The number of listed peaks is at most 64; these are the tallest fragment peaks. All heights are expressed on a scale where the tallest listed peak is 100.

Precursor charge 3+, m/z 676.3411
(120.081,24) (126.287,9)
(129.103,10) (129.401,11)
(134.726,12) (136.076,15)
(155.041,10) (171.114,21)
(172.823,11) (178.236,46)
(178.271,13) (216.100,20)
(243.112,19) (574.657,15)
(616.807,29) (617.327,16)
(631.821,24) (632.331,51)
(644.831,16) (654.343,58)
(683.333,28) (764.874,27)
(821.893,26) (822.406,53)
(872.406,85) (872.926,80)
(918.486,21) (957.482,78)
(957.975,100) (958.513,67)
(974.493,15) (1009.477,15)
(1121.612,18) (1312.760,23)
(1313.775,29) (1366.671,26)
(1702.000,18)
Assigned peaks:
m/z 958.513: y8
m/z 1121.612: y9 +Y
m/z 683.333: y11^2 +DE
m/z 764.874: y12^2 +Y
m/z 821.893: y13^2 +N
m/z 872.406: y14^2 +T
m/z 957.482: y16^2 +GI
m/z 171.114: b2 +IG
m/z 129.103: y1-18
m/z 616.807: y10-18^2
m/z 136.076: Y immonium
Call: IGITNYDEYGLVREEQK 0.99
Modifications: none
Chemical formula: C89H139N23O31
Explained intensity: 35%
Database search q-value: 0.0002
Observed mass: 2026.001 Da

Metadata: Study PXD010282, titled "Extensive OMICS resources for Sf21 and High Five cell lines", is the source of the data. The study's record names Spodoptera frugiperda and Trichoplusia ni. Experimental condition: strain: High Five; material: cells; extract: tryptic peptides, high pH reversed-phase prefractionated; method: MaxQuant Andromeda peak list, HCD FTMS. The enzyme used for digestion was trypsin. Processing: isotope clusters collapsed and converted to charge 1; other peaks left as measured.